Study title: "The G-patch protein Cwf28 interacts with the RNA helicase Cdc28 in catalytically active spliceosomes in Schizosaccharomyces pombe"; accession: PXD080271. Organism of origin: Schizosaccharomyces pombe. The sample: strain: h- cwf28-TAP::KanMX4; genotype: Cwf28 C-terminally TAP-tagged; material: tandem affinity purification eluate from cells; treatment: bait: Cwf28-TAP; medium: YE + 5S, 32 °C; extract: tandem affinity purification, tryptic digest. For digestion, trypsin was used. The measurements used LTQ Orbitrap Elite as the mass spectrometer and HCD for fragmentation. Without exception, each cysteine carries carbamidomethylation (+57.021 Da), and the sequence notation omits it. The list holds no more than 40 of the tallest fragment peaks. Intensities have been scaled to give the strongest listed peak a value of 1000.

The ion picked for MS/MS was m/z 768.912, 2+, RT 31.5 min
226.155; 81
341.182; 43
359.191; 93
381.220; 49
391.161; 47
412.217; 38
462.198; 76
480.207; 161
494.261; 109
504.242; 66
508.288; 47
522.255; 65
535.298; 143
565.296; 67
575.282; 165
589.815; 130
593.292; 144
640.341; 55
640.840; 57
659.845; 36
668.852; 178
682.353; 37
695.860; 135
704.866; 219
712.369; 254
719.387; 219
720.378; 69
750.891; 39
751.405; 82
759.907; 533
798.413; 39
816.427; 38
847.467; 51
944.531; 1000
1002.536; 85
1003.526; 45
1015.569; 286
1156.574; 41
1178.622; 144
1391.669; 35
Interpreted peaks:
- 226.16: int(PK)
- 341.18: b4-18
- 359.19: b4
- 381.22: y3
- 494.26: a5
- 504.24: b5-18
- 508.29: y10(2+)
- 522.26: b5
- 535.30: y5
- 565.30: a6
- 575.28: b6-18
- 589.82: y11(2+)
- 593.29: b6
- 640.34: y12(2+)
- 640.84: y12(2+) iso1
- 659.85: y13-18(2+)
- 668.85: y13(2+)
- 695.86: b14(2+)
- 712.37: y14(2+)
- 719.39: y7
- 759.91: precursor-18(2+)
- 847.47: y8
- 944.53: y9
- 1002.54: b10
- 1015.57: y10
- 1178.62: y11
Possible peptides:
1. LSGTYAPKPSPGPHK 99%
Mods: none
Calculated monoisotopic mass: 1535.8096 Da
Explained intensity: 81%
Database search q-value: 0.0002
Neutral mass: 1535.809 Da
Order taken from the database: P9-S10, P11-G12, P13-H14